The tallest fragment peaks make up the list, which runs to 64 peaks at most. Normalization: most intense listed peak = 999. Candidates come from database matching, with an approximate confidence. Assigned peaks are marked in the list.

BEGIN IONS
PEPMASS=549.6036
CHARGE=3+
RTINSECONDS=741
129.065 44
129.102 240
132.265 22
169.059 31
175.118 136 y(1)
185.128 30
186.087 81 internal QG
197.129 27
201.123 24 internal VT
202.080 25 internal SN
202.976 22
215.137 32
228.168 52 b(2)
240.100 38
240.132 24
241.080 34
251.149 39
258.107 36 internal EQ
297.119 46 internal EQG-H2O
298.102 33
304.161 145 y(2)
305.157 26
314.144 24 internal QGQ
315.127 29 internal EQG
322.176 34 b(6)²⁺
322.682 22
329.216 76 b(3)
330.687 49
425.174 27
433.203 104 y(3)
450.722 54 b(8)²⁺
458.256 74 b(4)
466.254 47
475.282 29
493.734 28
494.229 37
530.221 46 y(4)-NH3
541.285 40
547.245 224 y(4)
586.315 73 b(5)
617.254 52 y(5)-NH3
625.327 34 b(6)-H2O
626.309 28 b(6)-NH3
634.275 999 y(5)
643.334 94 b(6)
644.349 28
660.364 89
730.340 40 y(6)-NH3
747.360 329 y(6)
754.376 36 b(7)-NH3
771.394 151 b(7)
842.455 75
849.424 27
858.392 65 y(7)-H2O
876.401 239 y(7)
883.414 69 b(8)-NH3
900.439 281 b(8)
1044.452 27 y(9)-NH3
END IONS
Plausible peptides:
1) KVTEQGQELSNEER, 0.99
PTMs: none; Calculated monoisotopic mass: 1645.7907 Da; Error: -1.1 ppm; Share of listed intensity explained: 77%; Bond coverage: 12 of 13; Organism: Caenorhabditis elegans; Precursor neutral mass: 1645.789 Da; Residues whose order the peaks leave open: K1-V2

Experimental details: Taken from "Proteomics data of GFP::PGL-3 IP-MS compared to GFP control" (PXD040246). Sample origin: Caenorhabditis elegans. The sample was digested using trypsin. The instrument in this experiment was Orbitrap Exploris 480; ions were fragmented by HCD.